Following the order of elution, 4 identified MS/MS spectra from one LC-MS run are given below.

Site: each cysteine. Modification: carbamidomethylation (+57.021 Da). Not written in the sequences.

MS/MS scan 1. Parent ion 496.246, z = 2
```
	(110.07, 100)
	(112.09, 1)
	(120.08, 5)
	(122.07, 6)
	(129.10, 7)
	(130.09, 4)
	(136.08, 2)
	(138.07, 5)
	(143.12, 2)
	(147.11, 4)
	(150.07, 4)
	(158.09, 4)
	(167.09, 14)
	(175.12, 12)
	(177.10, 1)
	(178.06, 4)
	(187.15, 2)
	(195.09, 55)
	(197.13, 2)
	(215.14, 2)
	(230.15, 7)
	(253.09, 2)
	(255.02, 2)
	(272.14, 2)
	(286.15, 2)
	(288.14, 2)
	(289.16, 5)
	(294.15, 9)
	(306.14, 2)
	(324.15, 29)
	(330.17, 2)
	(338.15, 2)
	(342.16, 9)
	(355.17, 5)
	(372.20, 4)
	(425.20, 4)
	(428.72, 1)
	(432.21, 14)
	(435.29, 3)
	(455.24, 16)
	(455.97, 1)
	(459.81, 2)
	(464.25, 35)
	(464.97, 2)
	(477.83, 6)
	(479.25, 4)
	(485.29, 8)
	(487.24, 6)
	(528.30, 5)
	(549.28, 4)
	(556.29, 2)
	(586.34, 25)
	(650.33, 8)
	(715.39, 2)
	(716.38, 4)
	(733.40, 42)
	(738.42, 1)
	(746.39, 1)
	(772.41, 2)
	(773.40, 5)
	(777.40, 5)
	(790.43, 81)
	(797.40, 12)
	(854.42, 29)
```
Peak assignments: imm H (110.07); imm R-17 (112.09); imm F (120.08); y1-17 (158.09); a2 (167.09); y1 (175.12); TI-28 internal (187.15); b2 (195.09); TI-18 internal (197.13); TI internal (215.14); y2-17 (272.14); y2 (289.16); b3-18 (324.15); b3 (342.16); y3-64 (372.20); b4-18 (425.20); p-64^2 (464.25); y4-64 (485.29); p-18^2 (487.24); a5 (528.30); y4 (549.28); b5 (556.29); y5-64 (586.34); y5 (650.33); y6-64 (733.40); y7-64 (790.43); y6 (797.40); y7 (854.42)
Putative IDs:
1. HGFTIM[+15.9949]NR (0.99)
Chemical formula: C42H66N14O12S | Explained intensity: 78% | Backbone bonds with an ion: 7 of 7

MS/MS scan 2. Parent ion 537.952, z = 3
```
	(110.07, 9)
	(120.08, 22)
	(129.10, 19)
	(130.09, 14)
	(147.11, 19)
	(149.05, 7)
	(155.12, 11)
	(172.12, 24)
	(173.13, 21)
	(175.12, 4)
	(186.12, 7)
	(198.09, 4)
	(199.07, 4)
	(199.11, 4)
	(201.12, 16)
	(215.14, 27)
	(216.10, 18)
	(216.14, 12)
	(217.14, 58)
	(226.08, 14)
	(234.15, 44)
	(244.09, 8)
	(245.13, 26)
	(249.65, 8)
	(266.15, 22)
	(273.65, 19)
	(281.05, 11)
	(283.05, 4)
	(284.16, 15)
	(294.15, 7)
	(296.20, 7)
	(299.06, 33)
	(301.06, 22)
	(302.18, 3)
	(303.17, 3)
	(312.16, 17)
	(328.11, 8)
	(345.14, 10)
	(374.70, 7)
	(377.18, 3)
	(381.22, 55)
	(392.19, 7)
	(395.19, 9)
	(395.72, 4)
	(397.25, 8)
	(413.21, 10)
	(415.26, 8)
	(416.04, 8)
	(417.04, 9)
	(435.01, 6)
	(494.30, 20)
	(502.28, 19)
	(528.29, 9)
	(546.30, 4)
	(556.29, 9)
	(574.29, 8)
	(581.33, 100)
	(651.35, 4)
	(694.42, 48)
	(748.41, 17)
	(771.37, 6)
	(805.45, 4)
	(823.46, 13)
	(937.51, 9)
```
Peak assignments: imm F (120.08); y1-18 (129.10); y1-17 (130.09); y1 (147.11); SI-28 internal (173.13); TN-18 internal (198.09); SI internal (201.12); IT internal (215.14); TN internal (216.10); y2-18 (216.14); a2 (217.14); NE-18 internal (226.08); y2 (234.15); NE internal (244.09); b2 (245.13); SIT-18 internal (284.16); SIT internal (302.18); TNE internal (345.14); y3 (381.22); y4 (494.30); a5 (546.30); b5-18 (556.29); b5 (574.29); y5 (581.33); y6 (694.42); b7-18 (771.37); y7-18 (805.45); y7 (823.46); y8 (937.51)
Putative IDs:
1. MLESITNELSLFSK (0.99)
Chemical formula: C71H118N16O24S | Explained intensity: 64% | Backbone bonds with an ion: 10 of 13

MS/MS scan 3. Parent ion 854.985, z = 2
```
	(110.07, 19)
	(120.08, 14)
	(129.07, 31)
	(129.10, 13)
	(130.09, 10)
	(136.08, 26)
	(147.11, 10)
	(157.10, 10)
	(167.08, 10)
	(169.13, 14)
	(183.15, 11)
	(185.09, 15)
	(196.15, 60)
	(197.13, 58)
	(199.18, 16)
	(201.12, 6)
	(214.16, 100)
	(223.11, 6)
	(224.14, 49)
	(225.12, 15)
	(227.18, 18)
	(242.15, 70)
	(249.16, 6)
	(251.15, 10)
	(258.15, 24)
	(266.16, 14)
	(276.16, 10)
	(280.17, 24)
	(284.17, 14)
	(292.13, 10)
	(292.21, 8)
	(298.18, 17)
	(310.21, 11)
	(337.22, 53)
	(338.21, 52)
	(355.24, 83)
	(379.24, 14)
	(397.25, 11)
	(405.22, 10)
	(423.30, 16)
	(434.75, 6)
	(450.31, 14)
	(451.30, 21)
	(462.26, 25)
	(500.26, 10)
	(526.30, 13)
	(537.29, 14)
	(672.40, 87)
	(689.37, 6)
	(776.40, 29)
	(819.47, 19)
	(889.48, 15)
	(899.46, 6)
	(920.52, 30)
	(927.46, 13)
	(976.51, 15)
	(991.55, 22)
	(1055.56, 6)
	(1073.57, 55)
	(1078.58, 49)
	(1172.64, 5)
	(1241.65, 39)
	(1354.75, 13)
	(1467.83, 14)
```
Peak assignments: imm F (120.08); y1-18 (129.10); y1-17 (130.09); imm Y (136.08); y1 (147.11); IL-28 internal (199.18); LS internal (201.12); a2 (214.16); b2-18 (224.14); b2-17 (225.12); IL internal (227.18); b2 (242.15); y2-18 (258.15); y2 (276.16); PLS-18 internal (280.17); PLS internal (298.18); b3-18 (337.22); b3-17 (338.21); b3 (355.24); b4-18 (450.31); b4-17 (451.30); y4 (462.26); y6 (672.40); y7 (819.47); y8 (920.52); y9 (991.55); y10 (1078.58); y11 (1241.65); y13 (1467.83)
Putative IDs:
1. QILLYSATFPLSVQ[+0.9840]K (0.99)
Chemical formula: C81H129N17O23 | Explained intensity: 62% | Backbone bonds with an ion: 11 of 14

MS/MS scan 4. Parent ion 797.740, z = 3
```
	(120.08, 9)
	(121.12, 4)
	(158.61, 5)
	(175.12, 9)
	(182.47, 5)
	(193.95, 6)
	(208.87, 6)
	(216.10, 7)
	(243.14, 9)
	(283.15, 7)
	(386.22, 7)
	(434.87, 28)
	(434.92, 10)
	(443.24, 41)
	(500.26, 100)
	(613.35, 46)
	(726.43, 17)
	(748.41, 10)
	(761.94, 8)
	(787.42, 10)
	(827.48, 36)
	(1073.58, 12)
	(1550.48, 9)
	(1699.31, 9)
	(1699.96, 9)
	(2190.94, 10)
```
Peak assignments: y1 (175.12); SQ internal (216.10); LE internal (243.14); y3 (386.22); y4 (443.24); y5 (500.26); y6 (613.35); y7 (726.43); b7 (787.42); y8 (827.48)
Putative IDs:
1. RLEMTGVCASQM[+15.9949]ALTLLGGPNR (0.85)
Chemical formula: C98H171N31O32S3 | Explained intensity: 66% | Backbone bonds with an ion: 8 of 21

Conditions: The sample was obtained from Homo sapiens. Enzyme used for proteolysis: trypsin. The peptide ions were fragmented by HCD.